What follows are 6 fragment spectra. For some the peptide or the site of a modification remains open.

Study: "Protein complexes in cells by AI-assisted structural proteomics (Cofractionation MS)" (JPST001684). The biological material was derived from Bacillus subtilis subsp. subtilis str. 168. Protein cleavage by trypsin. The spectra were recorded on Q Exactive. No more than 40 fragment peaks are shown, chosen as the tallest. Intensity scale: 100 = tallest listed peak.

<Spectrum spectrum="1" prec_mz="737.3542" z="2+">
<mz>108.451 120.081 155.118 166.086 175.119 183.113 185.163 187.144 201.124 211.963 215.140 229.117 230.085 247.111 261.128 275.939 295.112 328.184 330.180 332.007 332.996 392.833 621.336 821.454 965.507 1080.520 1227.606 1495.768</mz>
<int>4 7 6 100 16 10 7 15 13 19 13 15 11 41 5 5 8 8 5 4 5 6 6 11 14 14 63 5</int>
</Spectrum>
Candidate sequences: {"VM(+15.99)FDGSSIE(+14.02)GFVR": 0.85}
Molecular formula: C65H100N16O21S
Precursor mass error: -2.1 ppm
Bonds covered: 5 of 12
Protein's organism: Bacillus subtilis
Peak labels:
m/z 1227.606: y11
m/z 247.111: b2
m/z 175.119: y1
m/z 965.507: y9
m/z 821.454: y7
m/z 183.113: b2-CH4SO
m/z 120.081: imm F
m/z 621.336: y5
m/z 330.180: b3-CH4SO

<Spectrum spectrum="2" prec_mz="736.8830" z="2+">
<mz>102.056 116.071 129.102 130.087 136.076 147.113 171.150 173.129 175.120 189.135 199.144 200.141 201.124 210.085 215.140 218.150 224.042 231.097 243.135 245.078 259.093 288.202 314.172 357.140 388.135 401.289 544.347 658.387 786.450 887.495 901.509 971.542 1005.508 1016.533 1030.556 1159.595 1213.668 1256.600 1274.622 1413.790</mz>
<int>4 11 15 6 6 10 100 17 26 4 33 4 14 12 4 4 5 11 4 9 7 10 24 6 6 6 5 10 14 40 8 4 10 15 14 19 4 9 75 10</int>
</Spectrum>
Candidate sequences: {"VVDEE(+14.02)TQNE(+14.02)LLR": 0.55, "VVDE(+14.02)ETQNE(+14.02)LLR": 0.35}
Localization is not certain.
Protein's organism: Bacillus subtilis
Peak labels (top candidate):
m/z 171.150: a2
m/z 1274.622: y10
m/z 887.495: y7
m/z 199.144: b2
m/z 175.120: y1
m/z 314.172: b3
m/z 1159.595: y9
m/z 786.450: y6
m/z 1030.556: y8
m/z 288.202: y2
m/z 658.387: y5
m/z 1256.600: y10-H2O
m/z 245.078: int DE
m/z 388.135: int DEE(+14.02)
m/z 401.289: y3
m/z 544.347: y4
m/z 102.056: imm E

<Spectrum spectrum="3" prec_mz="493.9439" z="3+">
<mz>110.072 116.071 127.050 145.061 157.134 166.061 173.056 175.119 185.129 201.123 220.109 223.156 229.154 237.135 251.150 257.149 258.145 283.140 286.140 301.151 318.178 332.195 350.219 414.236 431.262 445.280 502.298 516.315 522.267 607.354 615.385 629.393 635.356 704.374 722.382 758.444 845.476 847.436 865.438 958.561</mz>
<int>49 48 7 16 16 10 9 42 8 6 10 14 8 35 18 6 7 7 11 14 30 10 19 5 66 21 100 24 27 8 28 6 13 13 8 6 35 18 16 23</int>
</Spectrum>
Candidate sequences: {"DGLVHISE(+14.02)LALE(+14.02)R": 0.90}
Molecular formula: C65H110N18O21
Precursor mass error: +0.4 ppm
Bonds covered: 10 of 12
Protein's organism: Bacillus subtilis
Peak labels:
m/z 502.298: y4
m/z 431.262: y3
m/z 110.072: imm H
m/z 175.119: y1
m/z 237.135: int VH
m/z 845.476: y7
m/z 318.178: y2
m/z 615.385: y5
m/z 522.267: b5
m/z 958.561: y8
m/z 350.219: int LVH
m/z 251.150: int HI
m/z 847.436: b8-H2O
m/z 865.438: b8
m/z 157.134: int LA-CO
m/z 145.061: a2
m/z 223.156: int HI-CO
m/z 301.151: y2-NH3
m/z 704.374: b7-H2O
m/z 635.356: b6
m/z 286.140: b3
m/z 173.056: b2
m/z 185.129: int LA
m/z 722.382: b7
m/z 229.154: int E(+14.02)L-CO
m/z 607.354: a6
m/z 258.145: a3
m/z 758.444: y6
m/z 257.149: int E(+14.02)L
m/z 201.123: int IS
m/z 414.236: y3-NH3

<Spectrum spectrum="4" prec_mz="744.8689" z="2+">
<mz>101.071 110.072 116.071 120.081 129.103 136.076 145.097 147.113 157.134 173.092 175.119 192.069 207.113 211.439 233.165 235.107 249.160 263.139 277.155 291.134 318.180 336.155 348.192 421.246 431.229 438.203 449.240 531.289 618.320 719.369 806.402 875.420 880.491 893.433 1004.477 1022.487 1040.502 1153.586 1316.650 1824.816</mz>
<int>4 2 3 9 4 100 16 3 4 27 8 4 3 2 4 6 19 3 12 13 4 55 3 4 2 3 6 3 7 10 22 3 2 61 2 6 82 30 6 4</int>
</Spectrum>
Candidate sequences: {"TAYLFSSTSNVE(+14.02)R": 0.90}
Molecular formula: C65H101N17O23
Precursor mass error: -1.6 ppm
Bonds covered: 10 of 12
Protein's organism: Bacillus subtilis
Peak labels:
m/z 136.076: imm Y
m/z 1040.502: y9
m/z 893.433: y8
m/z 336.155: b3
m/z 1153.586: y10
m/z 173.092: b2
m/z 806.402: y7
m/z 249.160: int YL-CO
m/z 145.097: a2
m/z 277.155: int YL
m/z 719.369: y6
m/z 120.081: imm F
m/z 175.119: y1
m/z 618.320: y5
m/z 1022.487: y9-H2O
m/z 449.240: b4
m/z 1316.650: y11
m/z 235.107: int AY
m/z 318.180: y2
m/z 421.246: a4
m/z 875.420: y8-H2O
m/z 348.192: int AYL
m/z 207.113: int AY-CO
m/z 531.289: y4
m/z 431.229: b4-H2O

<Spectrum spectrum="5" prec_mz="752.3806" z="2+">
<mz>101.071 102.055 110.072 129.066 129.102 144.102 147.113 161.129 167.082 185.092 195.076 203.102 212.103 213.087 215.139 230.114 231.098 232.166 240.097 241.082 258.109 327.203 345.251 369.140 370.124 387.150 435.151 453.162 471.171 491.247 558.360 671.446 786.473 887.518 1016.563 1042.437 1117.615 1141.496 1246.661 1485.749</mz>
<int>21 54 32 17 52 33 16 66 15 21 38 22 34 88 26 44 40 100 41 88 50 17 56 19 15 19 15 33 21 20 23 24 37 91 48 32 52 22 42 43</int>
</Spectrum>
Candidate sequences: unassigned

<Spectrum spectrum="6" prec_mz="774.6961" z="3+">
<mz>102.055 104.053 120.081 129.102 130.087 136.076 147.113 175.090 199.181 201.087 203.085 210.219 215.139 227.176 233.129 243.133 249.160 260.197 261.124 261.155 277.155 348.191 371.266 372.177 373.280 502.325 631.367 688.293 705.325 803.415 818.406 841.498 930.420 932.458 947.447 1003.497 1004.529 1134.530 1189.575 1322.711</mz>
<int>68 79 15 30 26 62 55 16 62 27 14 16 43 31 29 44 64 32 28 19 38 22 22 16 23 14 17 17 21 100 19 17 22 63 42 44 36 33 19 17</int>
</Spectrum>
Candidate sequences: unassigned